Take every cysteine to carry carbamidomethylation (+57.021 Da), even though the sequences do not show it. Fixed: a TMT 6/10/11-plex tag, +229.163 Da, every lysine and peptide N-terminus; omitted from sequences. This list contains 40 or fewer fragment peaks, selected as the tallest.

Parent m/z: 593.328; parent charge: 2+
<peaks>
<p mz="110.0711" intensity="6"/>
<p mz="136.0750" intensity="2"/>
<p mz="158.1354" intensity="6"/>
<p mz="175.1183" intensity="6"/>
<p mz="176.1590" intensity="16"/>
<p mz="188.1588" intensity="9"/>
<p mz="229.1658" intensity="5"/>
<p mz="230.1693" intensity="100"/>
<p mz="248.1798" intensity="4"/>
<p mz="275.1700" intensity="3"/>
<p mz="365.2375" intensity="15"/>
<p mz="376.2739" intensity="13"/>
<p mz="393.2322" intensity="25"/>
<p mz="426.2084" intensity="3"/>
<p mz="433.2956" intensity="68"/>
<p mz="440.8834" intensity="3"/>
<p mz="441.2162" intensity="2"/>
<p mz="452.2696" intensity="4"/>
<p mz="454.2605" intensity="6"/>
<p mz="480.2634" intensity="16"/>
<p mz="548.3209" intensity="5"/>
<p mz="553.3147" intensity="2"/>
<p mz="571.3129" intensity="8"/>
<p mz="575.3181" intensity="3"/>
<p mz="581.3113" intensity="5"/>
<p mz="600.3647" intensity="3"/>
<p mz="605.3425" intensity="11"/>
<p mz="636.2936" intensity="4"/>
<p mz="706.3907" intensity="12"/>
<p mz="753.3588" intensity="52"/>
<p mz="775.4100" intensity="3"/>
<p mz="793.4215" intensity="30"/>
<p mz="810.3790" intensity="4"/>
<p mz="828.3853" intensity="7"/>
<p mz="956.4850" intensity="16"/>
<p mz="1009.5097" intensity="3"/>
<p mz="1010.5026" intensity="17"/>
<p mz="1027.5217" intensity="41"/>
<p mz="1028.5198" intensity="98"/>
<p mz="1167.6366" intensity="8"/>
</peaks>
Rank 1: YSTGDGK
Probability correct: 0.99
Not ruled out: n/a
Molecular formula: C46[13C]8H86N10[15N]2O17; Calculated mass: 1184.6443 Da; Intensity explained: 57%; Backbone bonds with an ion: 6 of 6; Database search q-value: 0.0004; Source protein: Uncharacterized protein (NEMVEDRAFT_v1g243450, A7S7W7); Taxon: Nematostella vectensis; Measured neutral mass: 1184.641 Da; Order taken from the database: none
What each peak is: 376.2739: y1; 433.2956: y2; 548.3209: y3; 605.3425: y4; 706.3907: y5; 793.4215: y6; 393.2322: b1; 480.2634: b2; 581.3113: b3; 753.3588: b5; 810.3790: b6; 775.4100: y6-H2O; 365.2375: a1; 452.2696: a2; 553.3147: a3; 136.0750: immonium Y; 230.1693: cleaved tag

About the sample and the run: The sample originates from Nematostella vectensis. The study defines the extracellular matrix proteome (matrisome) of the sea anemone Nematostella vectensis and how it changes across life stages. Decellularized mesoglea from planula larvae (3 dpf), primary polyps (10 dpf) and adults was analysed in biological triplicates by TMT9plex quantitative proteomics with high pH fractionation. The sample: material: decellularized mesoglea (extracellular matrix). The enzyme used for digestion was trypsin. Acquired on Q Exactive.